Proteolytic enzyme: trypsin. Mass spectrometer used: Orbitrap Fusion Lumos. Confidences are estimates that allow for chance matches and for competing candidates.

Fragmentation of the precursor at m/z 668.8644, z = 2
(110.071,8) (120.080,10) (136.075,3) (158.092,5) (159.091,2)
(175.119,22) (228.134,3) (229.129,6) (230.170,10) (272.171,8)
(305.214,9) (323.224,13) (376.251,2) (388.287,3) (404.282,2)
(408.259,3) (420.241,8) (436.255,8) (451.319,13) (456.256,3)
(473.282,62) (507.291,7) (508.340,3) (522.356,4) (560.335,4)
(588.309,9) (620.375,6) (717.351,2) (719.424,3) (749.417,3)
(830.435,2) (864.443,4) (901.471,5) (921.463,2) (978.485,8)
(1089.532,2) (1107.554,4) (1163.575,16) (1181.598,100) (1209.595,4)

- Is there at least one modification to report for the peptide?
  Yes, specifically a TMTpro tag on the N-terminus and deamidation on N5.

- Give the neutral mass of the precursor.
  1335.714 Da, obtained as 2 × (m/z − 1.00728).

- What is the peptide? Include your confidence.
    [+304.2071]-MALEN[+0.9840]GGLAR, 0.99

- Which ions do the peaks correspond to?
  y1-NH3: 158.092
y1: 175.119
internal GGL: 228.134
y2-NH3: 229.129
intact tag: 305.214
a1: 408.259
b1: 436.255
y5-NH3: 456.256
y5: 473.282
b2: 507.291
y6: 588.309
b3: 620.375
y7: 717.351
b4: 749.417
y8: 830.435
b5: 864.443
y9: 901.471
b6: 921.463
b7: 978.485